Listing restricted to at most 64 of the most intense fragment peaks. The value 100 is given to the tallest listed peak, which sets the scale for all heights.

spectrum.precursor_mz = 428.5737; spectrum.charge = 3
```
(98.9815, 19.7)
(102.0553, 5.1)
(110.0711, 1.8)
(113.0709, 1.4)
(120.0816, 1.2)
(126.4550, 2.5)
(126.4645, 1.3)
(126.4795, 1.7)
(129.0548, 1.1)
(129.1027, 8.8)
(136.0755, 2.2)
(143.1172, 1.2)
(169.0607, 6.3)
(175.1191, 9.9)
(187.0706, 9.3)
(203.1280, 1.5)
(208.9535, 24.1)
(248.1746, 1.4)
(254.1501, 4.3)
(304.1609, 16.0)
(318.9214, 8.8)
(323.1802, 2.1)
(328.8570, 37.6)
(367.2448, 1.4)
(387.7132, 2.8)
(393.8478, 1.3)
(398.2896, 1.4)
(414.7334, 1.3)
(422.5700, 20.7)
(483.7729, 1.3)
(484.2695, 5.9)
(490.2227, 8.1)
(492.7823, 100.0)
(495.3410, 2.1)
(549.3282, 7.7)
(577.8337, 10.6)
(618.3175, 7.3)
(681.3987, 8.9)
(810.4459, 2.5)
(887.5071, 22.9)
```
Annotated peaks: 175.1191: y1 | 304.1609: y2 | 490.2227: y4 | 618.3175: y5 | 387.7132: y6++ | 887.5071: y7 | 492.7823: y8++ | 328.8570: y8+++ | 549.3282: y9++ | 577.8337: y10++ | 187.0706: b2 | 483.7729: y8-H2O++ | 484.2695: y8-NH3++ | 169.0607: b2-H2O | 102.0553: a1 | 422.5700: p-H2O+++ | 367.2448: internal PLR | 398.2896: internal LRK | 495.3410: internal PLRK | 681.3987: internal PLRKGE
Peptide matches:
#1 EGLPLRKGEER	0.99
Molecular formula: C54H94N18O18
Mass error: -0.1 ppm
Matched intensity: 76%
Backbone bonds with an ion: 9 of 10
Neutral mass: 1282.699 Da

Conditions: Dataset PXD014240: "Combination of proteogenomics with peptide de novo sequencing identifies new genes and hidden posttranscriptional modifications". Derived from Sordaria macrospora. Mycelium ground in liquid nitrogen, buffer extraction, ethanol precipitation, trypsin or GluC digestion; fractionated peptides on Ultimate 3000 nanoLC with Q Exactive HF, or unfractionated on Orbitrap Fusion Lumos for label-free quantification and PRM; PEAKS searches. Proteins were digested with trypsin.